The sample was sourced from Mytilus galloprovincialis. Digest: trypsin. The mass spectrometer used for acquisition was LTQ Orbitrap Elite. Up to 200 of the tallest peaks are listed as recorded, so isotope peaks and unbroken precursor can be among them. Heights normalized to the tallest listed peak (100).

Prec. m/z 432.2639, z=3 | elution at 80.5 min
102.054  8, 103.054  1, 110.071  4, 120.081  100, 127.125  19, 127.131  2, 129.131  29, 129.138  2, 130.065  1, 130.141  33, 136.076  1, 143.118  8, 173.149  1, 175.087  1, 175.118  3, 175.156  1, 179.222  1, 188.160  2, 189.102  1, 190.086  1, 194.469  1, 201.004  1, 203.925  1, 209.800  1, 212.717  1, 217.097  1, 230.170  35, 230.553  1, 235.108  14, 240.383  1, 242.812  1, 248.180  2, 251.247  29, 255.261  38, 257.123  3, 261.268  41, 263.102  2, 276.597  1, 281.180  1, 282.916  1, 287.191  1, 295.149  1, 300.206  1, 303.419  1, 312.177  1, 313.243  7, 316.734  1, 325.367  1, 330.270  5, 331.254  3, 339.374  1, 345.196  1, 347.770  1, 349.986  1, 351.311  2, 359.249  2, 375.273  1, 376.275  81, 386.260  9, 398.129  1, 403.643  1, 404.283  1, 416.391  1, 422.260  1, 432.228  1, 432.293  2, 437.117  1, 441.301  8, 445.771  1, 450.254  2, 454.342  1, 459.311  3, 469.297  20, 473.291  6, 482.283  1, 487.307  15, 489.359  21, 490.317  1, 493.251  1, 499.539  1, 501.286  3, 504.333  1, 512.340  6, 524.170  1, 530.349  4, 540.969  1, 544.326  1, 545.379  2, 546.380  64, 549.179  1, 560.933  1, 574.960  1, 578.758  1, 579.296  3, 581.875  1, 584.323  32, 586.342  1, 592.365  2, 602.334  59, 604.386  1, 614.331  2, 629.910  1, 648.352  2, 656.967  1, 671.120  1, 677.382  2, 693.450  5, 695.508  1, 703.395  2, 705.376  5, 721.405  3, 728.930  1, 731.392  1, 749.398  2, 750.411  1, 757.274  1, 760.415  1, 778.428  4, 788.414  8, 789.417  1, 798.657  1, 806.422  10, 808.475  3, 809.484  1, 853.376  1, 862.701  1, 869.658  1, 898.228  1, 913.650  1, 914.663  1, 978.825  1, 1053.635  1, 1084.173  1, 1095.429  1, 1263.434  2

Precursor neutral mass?
Multiplying (m/z − 1.00728) by 3 gives a neutral mass of 1293.770 Da.

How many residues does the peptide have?
Peptide length = 7 residues.

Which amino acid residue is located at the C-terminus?
Lysine [K].

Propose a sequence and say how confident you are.
EK(tmt)DFGIK(tmt)
Chance of being right: 0.99
Next best: none in contention

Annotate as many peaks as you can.
376.275  y1
489.359  y2
546.380  y3
693.450  y4
808.475  y5
487.307  b2
602.334  b3
749.398  b4
806.422  b5
359.249  y1-NH3
469.297  b2-H2O
584.323  b3-H2O
731.392  b4-H2O
788.414  b5-H2O
102.054  a1
459.311  a2
721.405  a4
778.428  a5
235.108  int(DF-CO)
263.102  int(DF)
473.291  int(K(tmt)D)
677.382  int(K(tmt)DFG)
120.081  imm(F)
230.170  whole tag
127.125  reporter
127.131  reporter
129.131  reporter
129.138  reporter
130.141  reporter
789.417  b5-H2O 13C
809.484  y5 13C

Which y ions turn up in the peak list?
y1, y2, y3, y4 and y5.

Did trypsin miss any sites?
The number of missed sites is 1: after K2.

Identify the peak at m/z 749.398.
It is b4 at m/z 749.398: the first 4 residues (EKDF), charge 1+.